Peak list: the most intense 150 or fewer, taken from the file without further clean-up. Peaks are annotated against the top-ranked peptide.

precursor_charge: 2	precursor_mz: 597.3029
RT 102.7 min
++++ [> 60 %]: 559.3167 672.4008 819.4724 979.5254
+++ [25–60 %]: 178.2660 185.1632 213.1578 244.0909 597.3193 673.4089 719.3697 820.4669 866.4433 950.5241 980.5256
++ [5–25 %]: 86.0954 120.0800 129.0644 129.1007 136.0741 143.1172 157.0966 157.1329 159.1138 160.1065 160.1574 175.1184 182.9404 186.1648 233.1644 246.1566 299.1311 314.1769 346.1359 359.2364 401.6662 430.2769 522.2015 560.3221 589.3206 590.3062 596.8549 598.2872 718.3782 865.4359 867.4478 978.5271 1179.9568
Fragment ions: immonium L/I 86.0954 | immonium F 120.0800 | b2 129.0644 | y1 175.1184 | b3 244.0909 | y2 246.1566 | y3 359.2364 | y4 430.2769 | b5 522.2015 | y5 559.3167 | y5 M+1 560.3221 | y6 672.4008 | y6 M+1 673.4089 | y7 819.4724 | y8 950.5241
Candidate: GADMFIEALAR (prob. 99%)
Modified residues: none; Formula: C52H84N14O16S; Theoretical neutral mass: 1192.5910 Da; Precursor mass error: +0.2 ppm; Intensity explained: 41%; Bonds covered: 9 of 10; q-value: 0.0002; Neutral mass: 1192.591 Da; Stretches of unproven order: G1-A2

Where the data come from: The sample: organism: Saccharomyces cerevisiae. Digestion enzyme: trypsin. Acquired with HCD fragmentation.